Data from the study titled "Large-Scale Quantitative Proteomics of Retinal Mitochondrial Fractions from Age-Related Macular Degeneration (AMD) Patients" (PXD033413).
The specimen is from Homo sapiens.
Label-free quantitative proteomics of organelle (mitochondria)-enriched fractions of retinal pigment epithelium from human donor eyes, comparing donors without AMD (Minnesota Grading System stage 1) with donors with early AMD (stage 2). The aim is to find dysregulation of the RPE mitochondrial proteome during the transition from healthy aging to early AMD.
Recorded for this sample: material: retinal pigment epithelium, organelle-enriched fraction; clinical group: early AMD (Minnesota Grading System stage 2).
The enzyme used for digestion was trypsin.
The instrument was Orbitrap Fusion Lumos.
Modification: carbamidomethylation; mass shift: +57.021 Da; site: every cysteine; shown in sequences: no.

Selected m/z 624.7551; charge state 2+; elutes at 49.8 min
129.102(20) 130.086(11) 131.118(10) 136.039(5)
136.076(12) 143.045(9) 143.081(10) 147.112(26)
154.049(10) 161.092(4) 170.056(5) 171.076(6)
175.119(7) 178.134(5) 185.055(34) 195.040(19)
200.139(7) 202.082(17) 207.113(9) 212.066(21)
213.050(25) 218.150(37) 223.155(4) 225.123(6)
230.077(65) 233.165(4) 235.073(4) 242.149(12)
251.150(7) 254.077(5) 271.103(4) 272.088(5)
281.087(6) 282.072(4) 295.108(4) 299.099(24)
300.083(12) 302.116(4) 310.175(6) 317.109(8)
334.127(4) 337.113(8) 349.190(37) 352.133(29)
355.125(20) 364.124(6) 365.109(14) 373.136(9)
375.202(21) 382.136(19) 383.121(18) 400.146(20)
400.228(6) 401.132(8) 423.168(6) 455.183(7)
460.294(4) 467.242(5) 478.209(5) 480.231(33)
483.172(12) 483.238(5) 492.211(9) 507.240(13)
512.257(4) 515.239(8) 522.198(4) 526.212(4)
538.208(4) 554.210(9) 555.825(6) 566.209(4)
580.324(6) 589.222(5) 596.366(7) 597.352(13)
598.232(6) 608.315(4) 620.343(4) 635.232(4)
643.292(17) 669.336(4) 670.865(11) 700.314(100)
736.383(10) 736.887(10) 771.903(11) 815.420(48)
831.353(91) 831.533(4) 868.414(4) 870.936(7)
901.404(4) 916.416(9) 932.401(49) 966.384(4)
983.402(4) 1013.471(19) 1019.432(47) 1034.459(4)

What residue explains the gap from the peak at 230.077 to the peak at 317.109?
The residue matching the gap of 87.032 is serine (S), residue mass 87.032.

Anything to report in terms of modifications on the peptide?
None.

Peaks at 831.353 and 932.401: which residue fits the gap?
The distance between the peaks is 101.048, which fits the residue mass of threonine (T), 101.048.

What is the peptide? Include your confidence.
1. DNSTMGYMMAK [0.99]

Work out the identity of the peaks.
y1: 147.112
y2: 218.150
y3: 349.190
y4: 480.231
y5: 643.292
y6: 700.314
y7: 831.353
y8: 932.401
y9: 1019.432
b2: 230.077
b3: 317.109
y1-H2O: 129.102
y1-NH3: 130.086
y2-H2O: 200.139
b2-H2O: 212.066
b2-NH3: 213.050
b3-H2O: 299.099
b3-NH3: 300.083
b4-H2O: 400.146
b4-NH3: 401.132
a2: 202.082
int YM: 295.108
int MMA: 334.127
int MGY: 352.133
int MGYM: 483.172
imm(Y): 136.076

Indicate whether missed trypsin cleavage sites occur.
Missed cleavages: none.

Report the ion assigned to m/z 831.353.
That's y7 at m/z 831.353, in other words the last 7 residues (MGYMMAK), charge 1+.

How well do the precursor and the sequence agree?
The error is -2.3 ppm, given a calculated m/z of 624.7565.